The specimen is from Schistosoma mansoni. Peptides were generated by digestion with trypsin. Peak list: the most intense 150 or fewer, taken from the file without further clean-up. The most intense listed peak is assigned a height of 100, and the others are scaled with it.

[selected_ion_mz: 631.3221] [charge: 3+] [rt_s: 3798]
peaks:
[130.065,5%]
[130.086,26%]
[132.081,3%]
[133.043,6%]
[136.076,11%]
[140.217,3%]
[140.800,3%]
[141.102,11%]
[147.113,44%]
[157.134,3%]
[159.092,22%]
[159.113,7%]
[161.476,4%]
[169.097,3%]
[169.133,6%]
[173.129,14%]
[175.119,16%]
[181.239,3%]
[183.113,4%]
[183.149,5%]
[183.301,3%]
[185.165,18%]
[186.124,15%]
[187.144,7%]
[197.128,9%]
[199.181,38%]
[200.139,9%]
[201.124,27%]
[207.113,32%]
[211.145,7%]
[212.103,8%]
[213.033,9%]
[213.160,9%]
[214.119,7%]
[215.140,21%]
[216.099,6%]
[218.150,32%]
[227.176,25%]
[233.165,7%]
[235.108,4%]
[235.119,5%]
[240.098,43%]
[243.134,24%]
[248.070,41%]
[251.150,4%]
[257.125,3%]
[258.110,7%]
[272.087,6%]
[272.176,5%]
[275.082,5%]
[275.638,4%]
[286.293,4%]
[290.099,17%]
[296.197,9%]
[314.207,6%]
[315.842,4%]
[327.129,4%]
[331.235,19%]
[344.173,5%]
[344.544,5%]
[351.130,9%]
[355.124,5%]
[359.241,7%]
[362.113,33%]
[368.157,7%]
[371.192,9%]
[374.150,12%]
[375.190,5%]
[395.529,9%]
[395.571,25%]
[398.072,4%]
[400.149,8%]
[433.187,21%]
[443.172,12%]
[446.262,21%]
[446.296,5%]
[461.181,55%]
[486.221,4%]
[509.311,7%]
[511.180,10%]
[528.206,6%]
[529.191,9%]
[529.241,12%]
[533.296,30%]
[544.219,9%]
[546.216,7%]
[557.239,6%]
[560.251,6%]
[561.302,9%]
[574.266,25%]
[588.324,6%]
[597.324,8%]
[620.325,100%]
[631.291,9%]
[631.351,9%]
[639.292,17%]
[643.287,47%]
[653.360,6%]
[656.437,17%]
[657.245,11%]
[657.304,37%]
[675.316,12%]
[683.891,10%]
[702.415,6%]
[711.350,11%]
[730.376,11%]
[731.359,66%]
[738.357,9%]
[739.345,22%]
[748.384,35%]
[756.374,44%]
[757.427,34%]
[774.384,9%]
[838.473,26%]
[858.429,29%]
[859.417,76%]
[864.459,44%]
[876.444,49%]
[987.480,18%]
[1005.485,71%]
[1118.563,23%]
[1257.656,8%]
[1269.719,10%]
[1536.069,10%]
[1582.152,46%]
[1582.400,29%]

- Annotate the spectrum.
  130.09 -> y1-NH3 | 133.04 -> immonium C(cam) | 147.11 -> y1 | 185.17 -> int(VL-CO) | 186.12 -> int(NV-CO) | 187.14 -> int(LT-CO) | 197.13 -> int(LT-H2O) | 200.14 -> y2-H2O | 201.12 -> y2-NH3 | 213.16 -> int(VL) | 214.12 -> int(NV) | 215.14 -> int(LT) | 216.10 -> int(QS) | 218.15 -> y2 | 240.10 -> int(EQ-H2O) | 243.13 -> int(IE) | 248.07 -> b2 | 257.13 -> int(QQ) | 258.11 -> int(EQ) | 272.09 -> int(SSD-H2O) | 275.08 -> int(C(+57.02)N) | 290.10 -> int(SSD) | 314.21 -> y3-NH3 | 331.24 -> y3 | 362.11 -> b3 | 371.19 -> int(IEQ) | 374.15 -> int(C(+57.02)NV) | 433.19 -> a4 | 443.17 -> b4-H2O | 446.26 -> y4 | 461.18 -> b4 | 533.30 -> y5 | 557.24 -> b5-NH3 | 574.27 -> b5 | 620.33 -> y6 | 657.30 -> b6-H2O | 675.32 -> b6 | 730.38 -> y7-H2O | 731.36 -> y7-NH3 | 748.38 -> y7 | 756.37 -> b7-H2O | 774.38 -> b7 | 858.43 -> y8-H2O | 859.42 -> y8-NH3 | 876.44 -> y8 | 987.48 -> y9-H2O | 1005.49 -> y9 | 1118.56 -> y10

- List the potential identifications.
  1. SC(+57.02)NVLTVIEQQSSDIAK: 0.99

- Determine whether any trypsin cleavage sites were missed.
  No missed sites.

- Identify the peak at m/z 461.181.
  It is b4 at m/z 461.181: the first 4 residues (SCNV), charge 1+.

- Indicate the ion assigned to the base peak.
  Assignment for m/z 620.325: y6, i.e. the last 6 residues (SSDIAK), charge 1+.

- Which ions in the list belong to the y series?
  y1, y2, y3, y4, y5, y6, y7, y8, y9 and y10.